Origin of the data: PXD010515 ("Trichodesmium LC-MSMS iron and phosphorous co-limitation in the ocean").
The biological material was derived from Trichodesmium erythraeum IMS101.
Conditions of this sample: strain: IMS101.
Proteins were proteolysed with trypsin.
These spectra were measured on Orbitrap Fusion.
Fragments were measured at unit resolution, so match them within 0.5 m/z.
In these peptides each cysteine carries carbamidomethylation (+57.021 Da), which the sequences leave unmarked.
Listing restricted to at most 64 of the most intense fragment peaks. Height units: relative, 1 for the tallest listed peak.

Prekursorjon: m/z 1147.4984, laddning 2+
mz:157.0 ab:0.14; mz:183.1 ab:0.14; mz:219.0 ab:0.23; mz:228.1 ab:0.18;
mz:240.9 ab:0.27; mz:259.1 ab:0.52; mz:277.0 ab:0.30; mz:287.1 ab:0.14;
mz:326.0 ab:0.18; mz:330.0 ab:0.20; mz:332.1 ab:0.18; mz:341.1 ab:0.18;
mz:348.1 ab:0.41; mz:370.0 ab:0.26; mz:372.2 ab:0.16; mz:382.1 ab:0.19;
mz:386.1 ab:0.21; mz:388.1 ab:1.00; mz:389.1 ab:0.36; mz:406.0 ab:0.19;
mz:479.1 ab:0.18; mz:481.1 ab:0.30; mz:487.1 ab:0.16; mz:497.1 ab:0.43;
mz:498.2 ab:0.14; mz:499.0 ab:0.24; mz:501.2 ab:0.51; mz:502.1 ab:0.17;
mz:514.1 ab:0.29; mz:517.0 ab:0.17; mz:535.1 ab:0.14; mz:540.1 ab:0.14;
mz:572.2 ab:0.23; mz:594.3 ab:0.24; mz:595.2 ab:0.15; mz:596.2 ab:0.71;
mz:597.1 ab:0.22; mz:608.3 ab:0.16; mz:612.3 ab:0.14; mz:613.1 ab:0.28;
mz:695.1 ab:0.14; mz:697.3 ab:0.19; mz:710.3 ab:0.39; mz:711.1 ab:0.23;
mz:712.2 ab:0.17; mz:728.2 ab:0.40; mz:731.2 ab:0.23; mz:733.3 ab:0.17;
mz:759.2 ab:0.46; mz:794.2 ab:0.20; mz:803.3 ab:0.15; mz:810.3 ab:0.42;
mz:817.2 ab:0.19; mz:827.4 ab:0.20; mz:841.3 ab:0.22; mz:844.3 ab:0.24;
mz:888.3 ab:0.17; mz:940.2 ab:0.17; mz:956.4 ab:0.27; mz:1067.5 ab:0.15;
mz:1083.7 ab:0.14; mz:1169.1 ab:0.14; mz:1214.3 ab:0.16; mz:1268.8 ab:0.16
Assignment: QVDGNVDVEEEELEEEM[Oxidation]AIT - strong, 90%
Modifications: oxidation on M17
Elemental formula: C93H148N22O43S
Matched intensity: 30%
Cleavages seen: 7 of 19
From protein: Transcriptional regulator AbrB (Tery_1859, Q114F9)
Stretches of unproven order: Q1-V2, D3-N5, E12-T20
Matched peaks: 596.2 is b6-NH3; 497.1 is b5-NH3; 810.3 is b8-NH3; 728.2 is b7; 710.3 is b7-H2O; 514.1 is b5; 613.1 is b6; 956.4 is b9; 597.1 is b6-NH3 iso1; 827.4 is b8; 382.1 is b4-H2O; 228.1 is b2; 326.0 is b3-NH3; 372.2 is a4; 1214.3 is b11; 1067.5 is b10-H2O; 498.2 is b5-NH3 iso1